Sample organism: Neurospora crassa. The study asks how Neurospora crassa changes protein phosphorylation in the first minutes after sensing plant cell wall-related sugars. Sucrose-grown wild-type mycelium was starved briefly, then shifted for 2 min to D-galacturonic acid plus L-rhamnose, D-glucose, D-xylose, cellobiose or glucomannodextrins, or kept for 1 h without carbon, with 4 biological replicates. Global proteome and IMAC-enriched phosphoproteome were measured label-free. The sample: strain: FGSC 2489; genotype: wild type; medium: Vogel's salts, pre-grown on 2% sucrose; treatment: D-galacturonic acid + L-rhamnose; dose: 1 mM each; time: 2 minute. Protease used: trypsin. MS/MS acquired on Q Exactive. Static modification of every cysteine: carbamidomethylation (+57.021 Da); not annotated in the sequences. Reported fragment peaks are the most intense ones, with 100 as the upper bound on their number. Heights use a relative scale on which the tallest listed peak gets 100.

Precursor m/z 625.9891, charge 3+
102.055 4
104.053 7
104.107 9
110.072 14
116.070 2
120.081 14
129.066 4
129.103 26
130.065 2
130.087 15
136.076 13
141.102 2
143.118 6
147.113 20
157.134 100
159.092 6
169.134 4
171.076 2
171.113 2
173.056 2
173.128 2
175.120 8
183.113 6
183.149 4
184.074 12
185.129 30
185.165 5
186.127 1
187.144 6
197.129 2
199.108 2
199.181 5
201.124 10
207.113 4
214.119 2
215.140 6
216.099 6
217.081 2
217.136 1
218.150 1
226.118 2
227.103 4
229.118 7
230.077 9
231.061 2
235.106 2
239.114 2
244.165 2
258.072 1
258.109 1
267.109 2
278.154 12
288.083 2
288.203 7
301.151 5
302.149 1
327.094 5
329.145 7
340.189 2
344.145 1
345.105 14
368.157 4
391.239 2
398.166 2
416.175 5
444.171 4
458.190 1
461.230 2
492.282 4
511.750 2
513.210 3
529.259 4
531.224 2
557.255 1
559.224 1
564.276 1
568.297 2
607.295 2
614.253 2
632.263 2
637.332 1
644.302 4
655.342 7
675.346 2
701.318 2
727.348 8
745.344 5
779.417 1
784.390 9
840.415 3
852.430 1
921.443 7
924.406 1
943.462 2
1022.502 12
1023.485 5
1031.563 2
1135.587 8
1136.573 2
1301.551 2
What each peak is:
102.055 → Imm-E
104.053 → Imm-M
110.072 → Imm-H
129.103 → y1-H2O
130.087 → y1-NH3
136.076 → Imm-Y
147.113 → y1
157.134 → a2
173.056 → int. DG
185.129 → b2
187.144 → int. IT-CO
197.129 → int. IT-H2O
201.124 → int. LD-CO
214.119 → int. GGV
215.140 → int. IT
229.118 → int. LD
230.077 → int. DGG
231.061 → int. DD
239.114 → int. TH
267.109 → int. HE
278.154 → y2
288.083 → int. DDG
329.145 → int. DGGV
344.145 → int. LDD
345.105 → int. DDGG
368.157 → int. THE
391.239 → y3
461.230 → y7(2+)
492.282 → y4
511.750 → y8(2+)
531.224 → int. THEY
568.297 → y9(2+)
637.332 → y5-H2O
655.342 → y5
784.390 → y6
921.443 → y7
1022.502 → y8
1135.587 → y9
Best hit: AILDDGGVITHEYTLMK
Chance of being right: 99%
PTMs: none; Formula: C83H134N20O27S; Precursor mass error: +0.4 ppm; Matched intensity: 64%; Cleavages seen: 10 of 16; Measured neutral mass: 1874.945 Da; Stretches of unproven order: A1-I2, L3-V8